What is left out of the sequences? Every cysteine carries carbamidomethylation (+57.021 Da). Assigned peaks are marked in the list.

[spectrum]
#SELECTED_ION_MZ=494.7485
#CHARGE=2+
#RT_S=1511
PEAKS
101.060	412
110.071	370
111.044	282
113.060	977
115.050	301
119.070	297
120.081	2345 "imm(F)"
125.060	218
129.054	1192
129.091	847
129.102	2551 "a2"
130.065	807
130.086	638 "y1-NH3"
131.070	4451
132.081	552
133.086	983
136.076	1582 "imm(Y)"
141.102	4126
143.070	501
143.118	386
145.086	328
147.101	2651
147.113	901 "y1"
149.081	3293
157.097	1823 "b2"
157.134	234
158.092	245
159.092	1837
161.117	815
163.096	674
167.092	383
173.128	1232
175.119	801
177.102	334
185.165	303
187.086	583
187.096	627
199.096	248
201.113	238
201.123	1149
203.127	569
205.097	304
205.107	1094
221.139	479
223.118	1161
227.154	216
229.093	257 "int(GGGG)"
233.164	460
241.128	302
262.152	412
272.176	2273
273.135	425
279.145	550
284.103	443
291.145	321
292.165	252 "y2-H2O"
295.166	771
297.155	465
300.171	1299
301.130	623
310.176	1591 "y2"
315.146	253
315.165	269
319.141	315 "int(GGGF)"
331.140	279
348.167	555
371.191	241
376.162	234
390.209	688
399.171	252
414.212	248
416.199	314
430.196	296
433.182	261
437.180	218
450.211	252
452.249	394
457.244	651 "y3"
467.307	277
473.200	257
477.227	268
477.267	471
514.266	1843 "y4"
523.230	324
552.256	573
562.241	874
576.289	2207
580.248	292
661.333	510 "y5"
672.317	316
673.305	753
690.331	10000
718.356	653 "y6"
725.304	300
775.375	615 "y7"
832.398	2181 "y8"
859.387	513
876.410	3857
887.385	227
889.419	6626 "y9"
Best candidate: VGGGGFGFYK
P(correct): 99%
Calculated mass: 987.4814 Da
Precursor error: +1.0 ppm
Share of listed intensity explained: 26%
Backbone bonds with an ion: 9 of 9
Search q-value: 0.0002
From protein: Probable ATP-dependent RNA helicase pitchoune (pit, Q9VD51)
Looks chimeric with: IWNWQSR (2+), giving y1 175.12, y2 262.15, b2 300.17, y3 390.21, b3 414.21, y4 576.29, y5 690.33, y6 876.41

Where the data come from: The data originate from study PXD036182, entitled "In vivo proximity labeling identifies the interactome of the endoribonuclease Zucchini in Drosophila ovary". Sample species: Drosophila melanogaster. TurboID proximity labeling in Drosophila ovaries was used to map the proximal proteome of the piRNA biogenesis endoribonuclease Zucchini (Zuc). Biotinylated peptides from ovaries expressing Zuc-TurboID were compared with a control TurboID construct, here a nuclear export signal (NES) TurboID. Conditions of this sample: material: ovary; extract: streptavidin-enriched biotinylated peptides. Digestion was done with trypsin. The spectra come from Orbitrap Eclipse, and fragmentation was by HCD.